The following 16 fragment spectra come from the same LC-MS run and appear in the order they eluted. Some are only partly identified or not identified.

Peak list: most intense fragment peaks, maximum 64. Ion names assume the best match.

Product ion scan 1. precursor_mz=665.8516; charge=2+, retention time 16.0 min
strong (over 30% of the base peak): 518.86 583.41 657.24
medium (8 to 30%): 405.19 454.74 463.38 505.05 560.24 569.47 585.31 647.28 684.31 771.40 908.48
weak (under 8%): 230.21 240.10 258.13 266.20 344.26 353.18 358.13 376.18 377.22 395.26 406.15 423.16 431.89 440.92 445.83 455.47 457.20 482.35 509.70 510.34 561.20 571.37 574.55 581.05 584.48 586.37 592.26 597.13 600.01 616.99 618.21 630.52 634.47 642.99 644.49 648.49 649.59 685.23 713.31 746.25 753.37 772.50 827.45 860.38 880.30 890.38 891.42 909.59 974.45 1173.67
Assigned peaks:
ion	m/z
y3-H2O	405.19
y3	423.16
b6++	454.74
b2	457.20
b7++	518.86
y4	560.24
y4 iso1	561.20
b8++	583.41
b3	585.31
b3 iso1	586.37
y5	647.28
p-H2O++	657.24
b4	684.31
b4 iso1	685.23
y6	746.25
b5-H2O	753.37
b5	771.40
b5 iso1	772.50
b6-H2O	890.38
b6	908.48
b6 iso1	909.59
Best match: [+229.1629]-NIQVSHQEF - 99%
Mods: a TMT 6/10/11-plex tag on the N-terminus | Bond coverage: 7 of 8

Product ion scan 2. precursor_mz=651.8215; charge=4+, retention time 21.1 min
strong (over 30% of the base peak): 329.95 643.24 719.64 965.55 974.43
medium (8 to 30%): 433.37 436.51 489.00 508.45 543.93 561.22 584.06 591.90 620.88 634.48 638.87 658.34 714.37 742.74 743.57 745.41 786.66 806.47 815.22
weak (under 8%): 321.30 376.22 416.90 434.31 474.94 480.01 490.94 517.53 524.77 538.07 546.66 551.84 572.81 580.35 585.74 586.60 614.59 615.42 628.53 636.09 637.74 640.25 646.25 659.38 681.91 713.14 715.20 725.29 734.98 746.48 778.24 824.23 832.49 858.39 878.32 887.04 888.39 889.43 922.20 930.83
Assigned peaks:
ion	m/z
y4++	329.95
y1	376.22
y2	433.37
y2 iso1	434.31
y3	561.22
y9++	584.06
y4	658.34
y4 iso1	659.38
y11++	714.37
b13++	719.64
y12++	742.74
b5	745.41
b5 iso1	746.48
y13++	786.66
y14++ or b15-H2O++	815.22
b6	832.49
y15++	858.39
y16++	887.04
Best match: [+229.1629]-LSSEVSGSGSGNFGEEGNPQGK[+229.1629] with a sodium ion in place of a proton (+21.982 Da); the site is not settled - 90%

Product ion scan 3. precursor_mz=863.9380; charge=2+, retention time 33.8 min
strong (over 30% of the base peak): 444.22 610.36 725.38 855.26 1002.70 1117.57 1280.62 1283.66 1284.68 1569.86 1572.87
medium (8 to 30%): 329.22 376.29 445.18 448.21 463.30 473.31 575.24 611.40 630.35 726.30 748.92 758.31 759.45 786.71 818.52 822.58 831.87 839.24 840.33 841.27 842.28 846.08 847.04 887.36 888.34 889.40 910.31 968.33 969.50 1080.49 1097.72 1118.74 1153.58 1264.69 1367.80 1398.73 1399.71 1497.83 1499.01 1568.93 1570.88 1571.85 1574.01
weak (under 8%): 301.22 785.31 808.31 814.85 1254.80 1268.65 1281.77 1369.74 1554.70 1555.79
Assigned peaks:
ion	m/z
a1	301.22
b1	329.22
y1	376.29
b2	444.22
b2 iso1	445.18
y2	463.30
y3	610.36
y3 iso1	611.40
b3	630.35
y4	725.38
y4 iso1	726.30
b4	758.31
y5	840.33
y5 iso1	841.27
p-H2O++	855.26
b5	887.36
y6	969.50
y7-NH3	1080.49
b7	1117.57
b7 iso1	1118.74
b8	1264.69
y8	1283.66
y8 iso1	1284.68
y9	1398.73
y9 iso1	1399.71
Best match: [+229.1629]-VDWQEN[+0.9840]DFSK[+229.1629] - 95%
Mods: a TMT 6/10/11-plex tag on the N-terminus, deamidation on N6 and a TMT 6/10/11-plex tag on K10 | Bond coverage: 9 of 9

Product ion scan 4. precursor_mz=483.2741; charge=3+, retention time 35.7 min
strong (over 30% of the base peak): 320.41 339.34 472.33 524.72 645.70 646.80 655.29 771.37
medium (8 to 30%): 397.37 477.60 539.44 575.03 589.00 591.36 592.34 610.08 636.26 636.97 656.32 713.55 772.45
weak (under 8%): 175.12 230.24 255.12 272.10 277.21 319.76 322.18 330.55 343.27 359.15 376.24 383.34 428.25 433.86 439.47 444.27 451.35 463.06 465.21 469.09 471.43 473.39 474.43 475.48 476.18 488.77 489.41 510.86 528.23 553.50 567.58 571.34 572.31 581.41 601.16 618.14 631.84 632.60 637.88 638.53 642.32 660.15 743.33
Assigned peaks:
ion	m/z
y1	175.12
y2	272.10
b1	343.27
b5++	397.37
y4	428.25
a2	444.27
b2	472.33
b2 iso1	473.39
p-H2O+++	477.60
y9++	488.77
b8++	539.44
b3	571.34
b3 iso1	572.31
b9++	589.00
b4	642.32
y6	655.29
y6 iso1	656.32
Best match: [+229.1629]-LEVAELNGVPR plus a sodium ion in place of a proton (+21.982 Da), site not determined - 40%

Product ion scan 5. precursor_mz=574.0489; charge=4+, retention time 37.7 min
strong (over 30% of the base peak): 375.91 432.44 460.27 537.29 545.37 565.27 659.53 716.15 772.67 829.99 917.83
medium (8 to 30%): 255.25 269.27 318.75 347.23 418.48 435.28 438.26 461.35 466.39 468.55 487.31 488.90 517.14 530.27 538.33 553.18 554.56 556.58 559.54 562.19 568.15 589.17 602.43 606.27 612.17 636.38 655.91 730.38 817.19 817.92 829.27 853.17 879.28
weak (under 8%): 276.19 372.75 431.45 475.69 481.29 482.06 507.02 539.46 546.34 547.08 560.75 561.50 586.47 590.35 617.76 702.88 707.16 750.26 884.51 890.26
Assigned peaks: none
Best match: unassigned

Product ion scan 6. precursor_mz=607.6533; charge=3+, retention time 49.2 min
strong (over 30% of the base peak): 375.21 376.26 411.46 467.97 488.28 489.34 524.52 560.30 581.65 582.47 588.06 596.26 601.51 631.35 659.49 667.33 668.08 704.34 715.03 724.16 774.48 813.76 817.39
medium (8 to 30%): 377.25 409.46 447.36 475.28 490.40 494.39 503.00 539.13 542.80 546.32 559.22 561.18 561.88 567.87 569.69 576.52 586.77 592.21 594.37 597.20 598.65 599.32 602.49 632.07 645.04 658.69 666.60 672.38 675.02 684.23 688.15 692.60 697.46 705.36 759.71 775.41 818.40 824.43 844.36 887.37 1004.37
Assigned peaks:
ion	m/z
y3	375.21
y4	488.28
b6++	489.34
y8++	503.00
b7++	546.32
y9++	559.22
y5	601.51
y5 iso1	602.49
y11++	666.60
b9++	667.33
b4	704.34
b4 iso1	705.36
b10-H2O++	715.03
b10++	724.16
b5	817.39
y7	844.36
Best match: [+229.1629]-PYDVLC[+57.0215]NEIIAER - 85%
Mods: a TMT 6/10/11-plex tag on the N-terminus and carbamidomethylation on C6 | Bond coverage: 8 of 12

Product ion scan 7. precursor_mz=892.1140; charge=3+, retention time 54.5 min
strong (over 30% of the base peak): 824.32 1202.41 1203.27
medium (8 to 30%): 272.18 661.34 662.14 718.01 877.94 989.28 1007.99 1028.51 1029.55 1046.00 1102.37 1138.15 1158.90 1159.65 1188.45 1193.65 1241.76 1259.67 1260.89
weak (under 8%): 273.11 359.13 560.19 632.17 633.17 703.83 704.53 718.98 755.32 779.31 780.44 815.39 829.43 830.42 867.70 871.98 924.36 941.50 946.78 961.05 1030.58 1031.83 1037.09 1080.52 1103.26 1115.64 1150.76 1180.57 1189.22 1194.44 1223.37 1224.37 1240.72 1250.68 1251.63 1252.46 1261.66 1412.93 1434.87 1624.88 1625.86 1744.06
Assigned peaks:
ion	m/z
y2	272.18
b1	359.13
b3	560.19
b4	661.34
b4 iso1	662.14
b14++	824.32
b6	829.43
b6 iso1	830.42
b15++	867.70
y8	941.50
b17++	989.28
y19++	1007.99
y9	1028.51
y9 iso1	1029.55
b18++	1046.00
b19++	1102.37
y22++	1158.90
b21++	1202.41
b22-H2O++	1241.76
b22++	1250.68
Best match: [+229.1629]-ESNTPAPSTQGLPDSWGIIAEPR with a sodium ion in place of a proton (+21.982 Da); the site is not settled - 40%

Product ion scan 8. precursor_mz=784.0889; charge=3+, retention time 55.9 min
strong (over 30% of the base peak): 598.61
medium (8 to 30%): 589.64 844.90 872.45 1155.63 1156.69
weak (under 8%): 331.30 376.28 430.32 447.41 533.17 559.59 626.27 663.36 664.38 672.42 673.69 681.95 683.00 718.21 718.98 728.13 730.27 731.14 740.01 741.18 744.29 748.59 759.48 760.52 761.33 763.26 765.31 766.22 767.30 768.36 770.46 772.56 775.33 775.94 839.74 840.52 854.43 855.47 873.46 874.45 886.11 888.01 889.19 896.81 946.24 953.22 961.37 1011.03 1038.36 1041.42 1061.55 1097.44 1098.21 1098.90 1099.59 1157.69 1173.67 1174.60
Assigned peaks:
ion	m/z
y1	376.28
y2	447.41
y9-H2O++ or y9-NH3++	589.64
y9++	598.61
y4	663.36
y4 iso1	664.38
y12++	740.01
b5	759.48
b5 iso1	760.52
b14++	844.90
b6-H2O	854.43
b6	872.45
b6 iso1	873.46
b9	1155.63
b9 iso1	1156.69
Best match: [+229.1629]-TVELSIPADPANLDSEAK[+229.1629] with a sodium ion in place of a proton (+21.982 Da) (unlocalised) - 90%

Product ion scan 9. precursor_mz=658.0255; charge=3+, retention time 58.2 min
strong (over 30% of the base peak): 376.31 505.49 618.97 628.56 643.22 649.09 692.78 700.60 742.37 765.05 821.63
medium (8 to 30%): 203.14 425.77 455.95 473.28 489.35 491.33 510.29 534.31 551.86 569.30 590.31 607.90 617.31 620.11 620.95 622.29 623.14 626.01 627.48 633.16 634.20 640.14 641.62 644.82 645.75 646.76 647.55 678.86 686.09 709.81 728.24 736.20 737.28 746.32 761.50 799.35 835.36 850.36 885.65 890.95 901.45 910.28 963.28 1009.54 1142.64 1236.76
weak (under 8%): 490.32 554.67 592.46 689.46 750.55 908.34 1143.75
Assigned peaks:
ion	m/z
y2	203.14
b8++	505.49
b9++	569.30
b10++	618.97
b4	628.56
b11++	700.60
y6	736.20
y6 iso1	737.28
b12++	765.05
b13++	821.63
y7	835.36
b14++	885.65
b7	910.28
y8	963.28
b8	1009.54
b10	1236.76
Best match: [+229.1629]-AIDVPGQVQVYELQPS - 90%
Mods: a TMT 6/10/11-plex tag on the N-terminus | Bond coverage: 9 of 15

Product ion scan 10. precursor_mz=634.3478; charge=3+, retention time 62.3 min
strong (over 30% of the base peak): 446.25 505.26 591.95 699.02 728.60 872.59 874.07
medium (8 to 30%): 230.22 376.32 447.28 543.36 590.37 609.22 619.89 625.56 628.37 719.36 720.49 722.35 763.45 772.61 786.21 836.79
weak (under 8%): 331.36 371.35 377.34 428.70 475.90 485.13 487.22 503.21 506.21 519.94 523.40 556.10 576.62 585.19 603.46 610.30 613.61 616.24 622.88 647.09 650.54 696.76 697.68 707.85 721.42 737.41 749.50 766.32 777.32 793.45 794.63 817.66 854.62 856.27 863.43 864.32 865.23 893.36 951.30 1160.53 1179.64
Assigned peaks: none
Best match: no peptide assigned

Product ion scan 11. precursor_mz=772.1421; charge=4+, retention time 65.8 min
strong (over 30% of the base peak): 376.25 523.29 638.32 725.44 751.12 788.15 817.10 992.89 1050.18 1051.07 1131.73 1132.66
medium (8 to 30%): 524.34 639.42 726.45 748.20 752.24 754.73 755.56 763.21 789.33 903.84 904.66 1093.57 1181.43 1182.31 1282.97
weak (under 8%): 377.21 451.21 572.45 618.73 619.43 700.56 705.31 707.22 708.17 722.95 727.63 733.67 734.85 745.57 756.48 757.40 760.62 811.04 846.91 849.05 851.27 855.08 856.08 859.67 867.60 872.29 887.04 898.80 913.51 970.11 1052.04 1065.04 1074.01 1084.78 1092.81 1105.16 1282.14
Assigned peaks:
ion	m/z
y1	376.25
y1 iso1	377.21
y2	523.29
y2 iso1	524.34
b3	572.45
y3	638.32
y3 iso1	639.42
y4	725.44
y4 iso1	726.45
y11++	754.73
b16++	992.89
b17++	1050.18
b18++	1131.73
b19++	1181.43
b21++	1282.14
Best match: [+229.1629]-TIQSELGDYDPELHGVDYVSDFK[+229.1629] - 99%
Mods: a TMT 6/10/11-plex tag on the N-terminus and a TMT 6/10/11-plex tag on K23 | Bond coverage: 9 of 22

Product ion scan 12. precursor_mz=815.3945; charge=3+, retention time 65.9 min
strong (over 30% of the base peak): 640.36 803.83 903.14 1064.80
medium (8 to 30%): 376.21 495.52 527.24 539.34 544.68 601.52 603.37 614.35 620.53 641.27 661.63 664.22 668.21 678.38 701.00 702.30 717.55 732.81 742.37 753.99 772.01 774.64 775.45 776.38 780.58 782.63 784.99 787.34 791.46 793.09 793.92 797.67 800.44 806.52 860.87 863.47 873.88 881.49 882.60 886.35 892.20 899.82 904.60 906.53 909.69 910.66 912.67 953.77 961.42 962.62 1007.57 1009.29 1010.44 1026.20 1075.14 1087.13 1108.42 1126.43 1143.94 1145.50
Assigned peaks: none
Best match: unknown

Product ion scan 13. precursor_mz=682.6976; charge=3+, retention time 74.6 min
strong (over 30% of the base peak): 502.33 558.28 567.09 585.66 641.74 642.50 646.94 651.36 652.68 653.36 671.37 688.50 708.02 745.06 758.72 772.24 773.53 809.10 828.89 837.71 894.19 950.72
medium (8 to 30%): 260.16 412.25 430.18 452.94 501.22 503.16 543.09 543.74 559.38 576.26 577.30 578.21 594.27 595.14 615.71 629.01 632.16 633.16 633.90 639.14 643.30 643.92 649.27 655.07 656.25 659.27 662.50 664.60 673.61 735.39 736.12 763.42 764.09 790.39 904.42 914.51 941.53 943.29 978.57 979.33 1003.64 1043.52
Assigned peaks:
ion	m/z
y2	260.16
y4-H2O	412.25
y4	430.18
y5	501.22
y6	558.28
y6 iso1	559.38
b3	578.21
b9++	595.14
b10-H2O++	643.92
b10++	652.68
b4-H2O	659.27
y7	671.37
b11++	688.50
b12++	745.06
b13++	773.53
b5	790.39
b14++	809.10
b15++	837.71
b16++	894.19
b6	904.42
y10	914.51
b17-H2O++	941.53
b17++	950.72
b7	1003.64
y11	1043.52
Best match: [+229.1629]-SC[+57.0215]TVLNVEGDALGAGLLQ - 90%
Mods: a TMT 6/10/11-plex tag on the N-terminus and carbamidomethylation on C2 | Bond coverage: 14 of 17

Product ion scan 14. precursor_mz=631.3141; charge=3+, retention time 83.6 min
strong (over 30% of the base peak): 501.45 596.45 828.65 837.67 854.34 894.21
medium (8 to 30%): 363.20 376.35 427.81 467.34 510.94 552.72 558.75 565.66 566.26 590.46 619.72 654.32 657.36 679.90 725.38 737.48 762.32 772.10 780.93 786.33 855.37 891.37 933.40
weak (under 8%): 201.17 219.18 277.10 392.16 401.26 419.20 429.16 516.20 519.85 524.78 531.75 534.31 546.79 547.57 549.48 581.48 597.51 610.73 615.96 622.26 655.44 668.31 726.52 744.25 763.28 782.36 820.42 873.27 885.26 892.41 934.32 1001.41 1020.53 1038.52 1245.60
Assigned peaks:
ion	m/z
y2	219.18
b5++	363.20
y4-H2O	401.26
y4	419.20
b6++	427.81
b7++	501.45
y5-H2O	516.20
y5	534.31
b8++	565.66
b4	654.32
b4 iso1	655.44
b10++	679.90
b5	725.38
b5 iso1	726.52
b11++	737.48
y7	762.32
y7 iso1	763.28
b12++	780.93
b13-H2O++	828.65
b13++	837.67
b6	854.34
b6 iso1	855.37
y8	891.37
y8 iso1	892.41
b14++	894.21
b7	1001.41
y9	1038.52
b9	1245.60
Best match: [+229.1629]-GFGYAEFEDLDSLLS - 90%
Mods: a TMT 6/10/11-plex tag on the N-terminus | Bond coverage: 11 of 14

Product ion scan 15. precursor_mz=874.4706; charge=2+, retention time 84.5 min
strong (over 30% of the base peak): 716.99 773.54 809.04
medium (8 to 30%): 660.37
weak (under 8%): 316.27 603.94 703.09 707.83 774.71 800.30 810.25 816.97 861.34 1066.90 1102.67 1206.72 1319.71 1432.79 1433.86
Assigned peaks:
ion	m/z
y3	316.27
b10++	660.37
b9	1206.72
b10	1319.71
b11	1432.79
b11 iso1	1433.86
Best match: [+229.1629]-SELSGNMEELILAL - 90%
Mods: a TMT 6/10/11-plex tag on the N-terminus | Bond coverage: 3 of 13

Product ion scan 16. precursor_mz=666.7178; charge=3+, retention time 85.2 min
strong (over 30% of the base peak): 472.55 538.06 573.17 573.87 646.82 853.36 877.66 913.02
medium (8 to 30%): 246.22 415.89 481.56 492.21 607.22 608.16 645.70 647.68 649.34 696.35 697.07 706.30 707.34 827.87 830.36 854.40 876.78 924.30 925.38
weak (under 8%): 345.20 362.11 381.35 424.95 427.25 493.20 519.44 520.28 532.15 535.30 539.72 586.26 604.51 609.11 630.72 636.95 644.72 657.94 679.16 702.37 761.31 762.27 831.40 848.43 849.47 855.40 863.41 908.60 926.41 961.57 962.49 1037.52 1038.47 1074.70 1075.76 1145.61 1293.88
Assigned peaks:
ion	m/z
y2	246.22
y3	345.20
y7++	427.25
y4	492.21
y4 iso1	493.20
y9++	519.44
b3	535.30
b8++	538.06
b9++	573.17
y5	607.22
y5 iso1	608.16
b10++	646.82
b11++	696.35
y6	706.30
y6 iso1	707.34
b5	761.31
b13++	827.87
b6-H2O	830.36
b6-H2O iso1	831.40
b6	848.43
b6 iso1	849.47
y7	853.36
y7 iso1	854.40
b14++	876.78
y8	924.30
b7	961.57
y9	1037.52
y9 iso1	1038.47
b8	1074.70
b9	1145.61
Best match: [+229.1629]-SAFLLSILAFVDM[+15.9949]VAR - 99%
Mods: a TMT 6/10/11-plex tag on the N-terminus and oxidation on M13 | Bond coverage: 11 of 15

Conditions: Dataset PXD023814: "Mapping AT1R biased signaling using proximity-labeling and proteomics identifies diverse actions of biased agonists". The sample analysed here came from Homo sapiens. The study maps proteins near the angiotensin II type 1 receptor (AT1R) after stimulation with six ligands of different bias (full agonist, partial agonist, G protein-biased and beta-arrestin-biased agonists) at 90 s, 10 min and 60 min, using APEX peroxidase proximity labeling in receptor-overexpressing cells. Biotinylated proteins were enriched and quantified by multiplexed TMT proteomics, with four independent experiments per time point. Recorded for this sample: material: cells (streptavidin-enriched proximity-labeled proteins); genotype: doxycycline-inducible AT1R-APEX overexpression; extract: biotin-streptavidin enrichment; method: TMT multiplexed labeling, Orbitrap. The proteins had been digested by trypsin. Peptide fragmentation: CID. Expect fragment mass errors of up to 0.5 m/z.